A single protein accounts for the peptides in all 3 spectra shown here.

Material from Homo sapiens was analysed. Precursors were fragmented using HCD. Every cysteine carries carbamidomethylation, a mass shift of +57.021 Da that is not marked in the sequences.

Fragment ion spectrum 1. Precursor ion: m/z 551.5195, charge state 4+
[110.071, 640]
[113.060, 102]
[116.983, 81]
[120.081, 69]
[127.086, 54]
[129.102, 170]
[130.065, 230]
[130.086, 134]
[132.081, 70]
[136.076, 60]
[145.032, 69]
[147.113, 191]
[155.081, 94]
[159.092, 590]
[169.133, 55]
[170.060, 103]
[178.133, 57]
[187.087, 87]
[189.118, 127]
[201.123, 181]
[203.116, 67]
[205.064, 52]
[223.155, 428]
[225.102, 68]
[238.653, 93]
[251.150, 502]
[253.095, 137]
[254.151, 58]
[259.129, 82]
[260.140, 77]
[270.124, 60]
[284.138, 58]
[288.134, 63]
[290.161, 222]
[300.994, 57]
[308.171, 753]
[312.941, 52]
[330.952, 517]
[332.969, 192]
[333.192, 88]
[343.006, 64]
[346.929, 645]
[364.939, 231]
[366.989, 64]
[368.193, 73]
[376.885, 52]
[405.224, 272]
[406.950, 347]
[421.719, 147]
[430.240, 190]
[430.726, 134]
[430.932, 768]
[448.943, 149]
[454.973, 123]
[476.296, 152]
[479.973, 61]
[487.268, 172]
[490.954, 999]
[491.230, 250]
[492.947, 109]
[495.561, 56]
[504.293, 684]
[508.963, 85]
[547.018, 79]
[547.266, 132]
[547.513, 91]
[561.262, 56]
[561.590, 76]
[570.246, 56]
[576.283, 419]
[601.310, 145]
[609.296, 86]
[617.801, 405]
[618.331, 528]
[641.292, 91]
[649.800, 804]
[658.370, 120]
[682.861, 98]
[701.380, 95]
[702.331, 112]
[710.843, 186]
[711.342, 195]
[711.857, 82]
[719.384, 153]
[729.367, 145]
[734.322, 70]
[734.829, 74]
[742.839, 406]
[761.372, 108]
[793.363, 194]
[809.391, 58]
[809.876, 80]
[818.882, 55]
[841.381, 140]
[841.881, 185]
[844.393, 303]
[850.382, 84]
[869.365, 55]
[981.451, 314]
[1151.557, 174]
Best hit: HIGPVNTWM[+15.9949]GLHDQNGPWK
Probability correct: 99%
Alternatives: none close
Identified fragments:
| m/z | ion |
|---|---|
| 147.113 | y1 |
| 333.192 | y2 |
| 430.240 | y3 |
| 487.268 | y4 |
| 601.310 | y5 |
| 729.367 | y6 |
| 844.393 | y7 |
| 981.451 | y8 |
| 491.230 | y8++ |
| 1151.557 | y10 |
| 576.283 | y10++ |
| 649.800 | y11++ |
| 742.839 | y12++ |
| 495.561 | y12+++ |
| 793.363 | y13++ |
| 850.382 | y14++ |
| 251.150 | b2 |
| 308.171 | b3 |
| 405.224 | b4 |
| 203.116 | b4++ |
| 504.293 | b5 |
| 618.331 | b6 |
| 719.384 | b7 |
| 129.102 | y1-H2O |
| 130.086 | y1-NH3 |
| 617.801 | y11-CH4SO++ |
| 641.292 | y11-NH3++ |
| 710.843 | y12-CH4SO++ |
| 734.322 | y12-NH3++ |
| 841.381 | y14-H2O++ |
| 290.161 | b3-H2O |
| 223.155 | a2 |
| 476.296 | a5 |
| 547.018 | precursor-H2O++++ |
| 547.266 | precursor-NH3++++ |
| 127.086 | GP-CO internal |
| 155.081 | GP internal |
| 205.064 | M[+15.9949]G internal |
| 253.095 | HD internal |
| 254.151 | GPV internal |
| 260.140 | TW-CO internal |
| 270.124 | TW-H2O internal |
| 284.138 | PW internal |
| 288.134 | TW internal |
| 368.193 | GPVN internal |
| 110.071 | imm(H) |
| 159.092 | imm(W) |
| 547.513 | precursor-NH3++++ iso1 |
| 711.342 | y12-CH4SO++ iso1 |
| 734.829 | y12-NH3++ iso1 |
| 841.881 | y14-H2O++ iso1 |

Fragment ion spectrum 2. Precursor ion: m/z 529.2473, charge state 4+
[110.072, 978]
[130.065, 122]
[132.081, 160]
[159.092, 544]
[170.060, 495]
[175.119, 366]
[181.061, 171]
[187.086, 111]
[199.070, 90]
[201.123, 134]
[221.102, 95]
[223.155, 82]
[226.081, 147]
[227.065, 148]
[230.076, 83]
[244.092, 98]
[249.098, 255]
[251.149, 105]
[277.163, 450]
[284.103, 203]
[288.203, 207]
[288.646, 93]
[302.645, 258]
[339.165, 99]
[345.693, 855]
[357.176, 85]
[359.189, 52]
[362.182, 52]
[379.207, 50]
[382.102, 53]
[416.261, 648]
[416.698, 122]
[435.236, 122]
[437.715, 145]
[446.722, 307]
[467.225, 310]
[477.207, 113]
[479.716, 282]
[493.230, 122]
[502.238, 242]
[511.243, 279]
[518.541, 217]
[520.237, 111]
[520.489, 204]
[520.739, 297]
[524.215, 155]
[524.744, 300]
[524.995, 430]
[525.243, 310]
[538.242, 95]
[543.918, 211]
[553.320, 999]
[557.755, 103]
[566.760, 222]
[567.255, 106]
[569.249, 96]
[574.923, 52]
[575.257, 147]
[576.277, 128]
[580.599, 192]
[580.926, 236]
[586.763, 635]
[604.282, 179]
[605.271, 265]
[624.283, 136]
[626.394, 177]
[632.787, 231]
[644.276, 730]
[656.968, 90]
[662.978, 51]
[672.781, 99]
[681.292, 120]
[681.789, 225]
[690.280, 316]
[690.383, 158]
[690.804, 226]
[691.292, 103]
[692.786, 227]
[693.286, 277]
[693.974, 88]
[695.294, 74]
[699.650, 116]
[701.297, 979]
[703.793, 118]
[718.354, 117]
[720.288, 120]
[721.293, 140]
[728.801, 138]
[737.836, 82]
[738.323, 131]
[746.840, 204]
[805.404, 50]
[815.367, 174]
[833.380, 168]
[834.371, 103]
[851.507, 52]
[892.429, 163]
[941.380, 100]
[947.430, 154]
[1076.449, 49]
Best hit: QDLQHLDNEESDHHQLR
Probability correct: 99%
Alternatives: none close
Identified fragments:
| m/z | ion |
|---|---|
| 175.119 | y1 |
| 288.203 | y2 |
| 416.261 | y3 |
| 553.320 | y4 |
| 277.163 | y4++ |
| 690.383 | y5 |
| 345.693 | y5++ |
| 805.404 | y6 |
| 892.429 | y7 |
| 446.722 | y7++ |
| 511.243 | y8++ |
| 632.787 | y10++ |
| 746.840 | y12++ |
| 815.367 | y13++ |
| 543.918 | y13+++ |
| 244.092 | b2 |
| 357.176 | b3 |
| 437.715 | y7-H2O++ |
| 502.238 | y8-H2O++ |
| 566.760 | y9-H2O++ |
| 567.255 | y9-NH3++ |
| 681.292 | y11-H2O++ |
| 681.789 | y11-NH3++ |
| 737.836 | y12-H2O++ |
| 738.323 | y12-NH3++ |
| 226.081 | b2-H2O |
| 227.065 | b2-NH3 |
| 339.165 | b3-H2O |
| 467.225 | b4-H2O |
| 604.282 | b5-H2O |
| 605.271 | b5-NH3 |
| 302.645 | b5-H2O++ |
| 718.354 | b6-NH3 |
| 359.189 | b6-H2O++ |
| 833.380 | b7-NH3 |
| 416.698 | b7-H2O++ |
| 538.242 | b9-H2O++ |
| 703.793 | b12-H2O++ |
| 524.744 | precursor-H2O++++ |
| 524.995 | precursor-NH3++++ |
| 223.155 | HL-CO internal |
| 230.076 | DN internal |
| 251.149 | HL internal |
| 379.207 | LQH internal |
| 110.072 | imm(H) |
| 525.243 | precursor-NH3++++ iso1 |

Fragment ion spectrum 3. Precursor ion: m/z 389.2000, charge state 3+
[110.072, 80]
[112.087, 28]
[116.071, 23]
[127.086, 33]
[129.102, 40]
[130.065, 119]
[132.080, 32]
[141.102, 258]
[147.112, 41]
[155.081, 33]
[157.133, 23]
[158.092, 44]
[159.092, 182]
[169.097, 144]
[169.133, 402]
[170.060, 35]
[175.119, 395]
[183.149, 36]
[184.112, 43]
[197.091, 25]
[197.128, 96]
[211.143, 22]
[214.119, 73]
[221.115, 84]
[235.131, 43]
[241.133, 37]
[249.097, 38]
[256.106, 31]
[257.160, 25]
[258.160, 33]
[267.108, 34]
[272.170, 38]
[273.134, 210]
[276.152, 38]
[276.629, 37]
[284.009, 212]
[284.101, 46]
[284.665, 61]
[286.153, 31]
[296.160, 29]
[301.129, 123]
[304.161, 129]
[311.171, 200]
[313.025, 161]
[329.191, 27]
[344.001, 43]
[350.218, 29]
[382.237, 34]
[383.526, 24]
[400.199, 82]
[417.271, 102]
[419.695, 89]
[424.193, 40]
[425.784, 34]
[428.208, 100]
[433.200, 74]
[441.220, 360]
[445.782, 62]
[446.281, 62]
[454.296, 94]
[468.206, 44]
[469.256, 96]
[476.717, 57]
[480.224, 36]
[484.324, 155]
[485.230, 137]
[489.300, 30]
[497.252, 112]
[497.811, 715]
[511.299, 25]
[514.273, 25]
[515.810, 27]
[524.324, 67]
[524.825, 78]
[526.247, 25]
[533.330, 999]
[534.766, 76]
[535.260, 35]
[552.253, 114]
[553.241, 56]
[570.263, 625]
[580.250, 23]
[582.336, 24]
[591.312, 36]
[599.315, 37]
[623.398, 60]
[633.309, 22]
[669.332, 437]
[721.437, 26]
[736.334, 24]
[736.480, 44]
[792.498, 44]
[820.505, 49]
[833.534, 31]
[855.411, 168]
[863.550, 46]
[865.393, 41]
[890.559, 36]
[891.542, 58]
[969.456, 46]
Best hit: PVNWVEHER
Probability correct: 90%
Alternatives: none close
Identified fragments:
| m/z | ion |
|---|---|
| 175.119 | y1 |
| 304.161 | y2 |
| 441.220 | y3 |
| 221.115 | y3++ |
| 570.263 | y4 |
| 669.332 | y5 |
| 855.411 | y6 |
| 428.208 | y6++ |
| 969.456 | y7 |
| 485.230 | y7++ |
| 534.766 | y8++ |
| 197.128 | b2 |
| 311.171 | b3 |
| 497.252 | b4 |
| 158.092 | y1-NH3 |
| 286.153 | y2-H2O |
| 424.193 | y3-NH3 |
| 552.253 | y4-H2O |
| 553.241 | y4-NH3 |
| 276.629 | y4-H2O++ |
| 419.695 | y6-NH3++ |
| 476.717 | y7-NH3++ |
| 526.247 | y8-NH3++ |
| 480.224 | b4-NH3 |
| 169.133 | a2 |
| 469.256 | a4 |
| 214.119 | VN internal |
| 249.097 | EH-H2O internal |
| 267.108 | EH internal |
| 273.134 | NW-CO internal |
| 301.129 | NW internal |
| 400.199 | VNW internal |
| 110.072 | imm(H) |
| 112.087 | imm(R-NH3) |
| 159.092 | imm(W) |

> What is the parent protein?
Asialoglycoprotein receptor 1 (ASGR1, P07306).

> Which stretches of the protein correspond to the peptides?
QDLQHLDNEESDHHQLR (6-22), PVNWVEHER (155-163), HIGPVNTWMGLHDQNGPWK (204-222).

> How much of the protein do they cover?
The protein has 291 residues and they cover 45 of them (15%).